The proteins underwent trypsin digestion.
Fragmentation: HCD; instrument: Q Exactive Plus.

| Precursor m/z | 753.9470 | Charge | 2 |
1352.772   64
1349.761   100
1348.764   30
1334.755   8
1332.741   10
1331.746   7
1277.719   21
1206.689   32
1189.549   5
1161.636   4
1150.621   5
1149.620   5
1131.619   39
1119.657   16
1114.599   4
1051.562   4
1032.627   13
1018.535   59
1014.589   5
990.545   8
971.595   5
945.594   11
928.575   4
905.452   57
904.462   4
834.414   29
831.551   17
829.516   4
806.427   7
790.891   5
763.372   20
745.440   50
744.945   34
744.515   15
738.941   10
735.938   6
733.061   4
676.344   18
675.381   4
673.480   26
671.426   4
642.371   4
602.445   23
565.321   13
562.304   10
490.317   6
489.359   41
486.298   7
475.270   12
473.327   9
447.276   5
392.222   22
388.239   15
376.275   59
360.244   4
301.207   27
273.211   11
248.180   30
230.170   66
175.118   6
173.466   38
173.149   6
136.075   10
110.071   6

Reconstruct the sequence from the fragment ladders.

From precursor m/z 753.9470 and charge 2+, the neutral mass comes to 1505.879 Da.

y series (read from the C-terminus; start 19.018, water plus a proton):
y1 376.275: +357.257 = K(+229.16)
y2 489.359: +113.084 = L/I
y3 602.445: +113.086 = L/I
y4 673.480: +71.035 = A
y5 744.515: +71.035 = A
y6 831.551: +87.036 = S
y7 945.594: +114.043 = N
y8 1032.627: +87.033 = S
y9 1119.657: +87.030 = S
y10 1206.689: +87.032 = S
Last y ion to whole peptide (MH+): 300.20 = A with the terminal +229.16

The b ions, taken from the N-terminus, build up from a proton (1.007):
b1 301.207: +300.200 = A with the terminal +229.16
b2 388.239: +87.032 = S
b3 475.270: +87.031 = S
b4 562.304: +87.034 = S
b5 676.344: +114.040 = N
b6 763.372: +87.028 = S
b7 834.414: +71.042 = A
b8 905.452: +71.038 = A
b9 1018.535: +113.083 = L/I
b10 1131.619: +113.084 = L/I
Last b ion to MH+ minus water: 357.26 = K(+229.16)

Assigned peptide (+229.16)-ASSSNSAAILK(+229.16), theoretical mass 1505.882 Da. Telling L from I takes more than these masses.

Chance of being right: 99%
Ions assigned:
- y1, 376.275
- y2, 489.359
- y3, 602.445
- y4, 673.480
- y5, 744.515
- y6, 831.551
- y7, 945.594
- y8, 1032.627
- y9, 1119.657
- y10, 1206.689
- b1, 301.207
- b2, 388.239
- b3, 475.270
- b4, 562.304
- b5, 676.344
- b6, 763.372
- b7, 834.414
- b8, 905.452
- b9, 1018.535
- b10, 1131.619
- b10-NH3, 1114.599
- a1, 273.211
- a2, 360.244
- a3, 447.276
- a9, 990.545
- precursor-H2O^2, 744.945
- precursor-NH3^2, 745.440
- intact tag, 230.170